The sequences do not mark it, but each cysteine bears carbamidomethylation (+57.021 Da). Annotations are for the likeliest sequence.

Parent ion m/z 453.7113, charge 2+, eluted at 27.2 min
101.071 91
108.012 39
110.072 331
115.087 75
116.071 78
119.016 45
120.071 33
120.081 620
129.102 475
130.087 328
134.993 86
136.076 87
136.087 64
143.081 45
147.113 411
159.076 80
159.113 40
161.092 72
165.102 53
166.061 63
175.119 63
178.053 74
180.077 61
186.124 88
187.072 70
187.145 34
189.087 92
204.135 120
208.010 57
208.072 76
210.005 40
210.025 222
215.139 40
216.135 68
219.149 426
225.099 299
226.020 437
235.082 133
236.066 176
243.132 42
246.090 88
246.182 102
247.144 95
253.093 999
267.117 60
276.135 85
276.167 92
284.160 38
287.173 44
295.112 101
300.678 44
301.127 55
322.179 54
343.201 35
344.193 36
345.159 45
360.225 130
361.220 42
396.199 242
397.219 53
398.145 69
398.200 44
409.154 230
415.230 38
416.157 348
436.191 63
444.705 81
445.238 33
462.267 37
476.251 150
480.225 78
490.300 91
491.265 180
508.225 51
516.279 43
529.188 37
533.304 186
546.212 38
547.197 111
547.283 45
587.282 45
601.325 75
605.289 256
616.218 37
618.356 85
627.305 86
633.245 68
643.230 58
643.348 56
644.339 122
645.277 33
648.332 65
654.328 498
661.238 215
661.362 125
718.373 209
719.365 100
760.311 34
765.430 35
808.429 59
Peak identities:
147.113  y1
246.182  y2
360.225  y3
491.265  y4
654.328  y5
396.199  y6++
253.093  b2
416.157  b3
547.197  b4
661.238  b5
760.311  b6
129.102  y1-H2O
130.087  y1-NH3
343.201  y3-NH3
235.082  b2-H2O
398.145  b3-H2O
529.188  b4-H2O
643.230  b5-H2O
225.099  a2
633.245  a5
444.705  p-H2O++
345.159  internal-MNV
409.154  internal-YMN
508.225  internal-YMNV
546.212  internal-HYMN
110.072  immonium H
136.076  immonium Y
Top hit: DHYMNVK - 0.99
Precursor mass error: +1.7 ppm; Bond coverage: 6 of 6; Neutral mass: 905.408 Da; Residues whose order the peaks leave open: none

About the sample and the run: Cleaved with trypsin. Instrument used: Q Exactive. Fragmentation used: HCD.